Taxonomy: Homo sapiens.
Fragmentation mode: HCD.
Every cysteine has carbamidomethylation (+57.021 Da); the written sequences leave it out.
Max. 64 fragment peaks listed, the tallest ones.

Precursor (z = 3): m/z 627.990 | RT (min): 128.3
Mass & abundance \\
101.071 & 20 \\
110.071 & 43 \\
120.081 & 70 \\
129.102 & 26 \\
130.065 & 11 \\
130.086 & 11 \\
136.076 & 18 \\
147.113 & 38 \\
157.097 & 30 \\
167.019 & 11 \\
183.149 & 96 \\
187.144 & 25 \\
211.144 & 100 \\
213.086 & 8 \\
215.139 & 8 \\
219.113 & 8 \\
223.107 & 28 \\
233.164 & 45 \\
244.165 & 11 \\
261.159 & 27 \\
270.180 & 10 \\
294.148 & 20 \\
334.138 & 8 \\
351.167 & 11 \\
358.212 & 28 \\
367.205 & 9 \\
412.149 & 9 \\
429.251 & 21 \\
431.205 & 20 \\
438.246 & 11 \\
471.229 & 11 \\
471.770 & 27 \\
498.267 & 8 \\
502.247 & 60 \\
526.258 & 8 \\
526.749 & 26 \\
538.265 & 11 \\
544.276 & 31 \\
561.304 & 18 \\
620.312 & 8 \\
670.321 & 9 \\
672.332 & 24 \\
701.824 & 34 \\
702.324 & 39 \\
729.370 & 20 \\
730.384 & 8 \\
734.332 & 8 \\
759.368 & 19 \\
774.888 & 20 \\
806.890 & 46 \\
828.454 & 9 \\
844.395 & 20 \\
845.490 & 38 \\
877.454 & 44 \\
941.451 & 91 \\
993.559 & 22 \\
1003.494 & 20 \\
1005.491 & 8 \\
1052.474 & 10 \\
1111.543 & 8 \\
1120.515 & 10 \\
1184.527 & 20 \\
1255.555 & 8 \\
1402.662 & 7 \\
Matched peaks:
imm Q 101.071
imm H 110.071
imm F 120.081
a2 129.102
y1-NH3 130.086
y1 147.113
b2 157.097
int IP-CO 183.149
int IP 211.144
int PD 213.086
int FA 219.113
int LF-CO 233.164
int LF 261.159
b3 270.180
y2 294.148
int FAD 334.138
int PLF 358.212
y3-CH4SO 367.205
int PLFA 429.251
y3 431.205
y4-CH4SO 438.246
y8 2+ 471.229
y4 502.247
y9-H2O 2+ 526.258
y9-NH3 2+ 526.749
y14 3+ 538.265
int PLFAD 544.276
int PLFADQ 672.332
y12 2+ 701.824
y12 2+ isotope 702.324
y6 729.370
y14-CH4SO 2+ 774.888
y14 2+ 806.890
y7 844.395
y8-CH4SO 877.454
y8 941.451
y9-NH3 1052.474
y10 1184.527
y11 1255.555
Sequences that fit:
* VGIPLFADQPDNIAHM[Oxidation]K (0.99)
Modified residues: oxidation on M16
Theoretical neutral mass: 1880.9455 Da
Observed mass: 1880.948 Da